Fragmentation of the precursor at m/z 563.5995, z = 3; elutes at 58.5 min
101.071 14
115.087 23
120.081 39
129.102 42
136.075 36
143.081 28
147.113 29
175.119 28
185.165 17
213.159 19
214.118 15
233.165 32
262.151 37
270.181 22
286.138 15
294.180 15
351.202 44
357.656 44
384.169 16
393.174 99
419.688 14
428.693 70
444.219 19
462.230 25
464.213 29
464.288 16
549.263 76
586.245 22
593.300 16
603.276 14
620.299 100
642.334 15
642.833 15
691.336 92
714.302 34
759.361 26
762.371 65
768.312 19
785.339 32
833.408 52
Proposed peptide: QQEEAQAAAAAASAESR
How sure: secure
Alternatives: none
Modified residues: none
Elemental formula: C66H109N23O29
Calculated monoisotopic mass: 1687.7762 Da
Precursor error: +0.3 ppm
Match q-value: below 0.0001
Protein match: Sodium channel protein type 2 subunit alpha (Scn2a, B1AWN6)
Taxon: Mus musculus
Neutral mass: 1687.777 Da
Residues whose order the peaks leave open: Q1-A5, A14-E15
Annotated peaks:
a1: 101.07
internal AA-CO: 115.09
internal AA: 143.08
y1: 175.12
internal AAA: 214.12
y2: 262.15
y4-H2O: 444.22
y4: 462.23
y5: 549.26
b5: 586.25
y6-NH3: 603.28
y6: 620.30
y7: 691.34
b6: 714.30
y8: 762.37
b7-NH3: 768.31
b7: 785.34
y9: 833.41

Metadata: The sample was obtained from Mus musculus. Sample details: genotype: wild type; material: forebrain; extract: integral membrane fraction (carbonate-extracted); time: adult. Proteolysis: trypsin.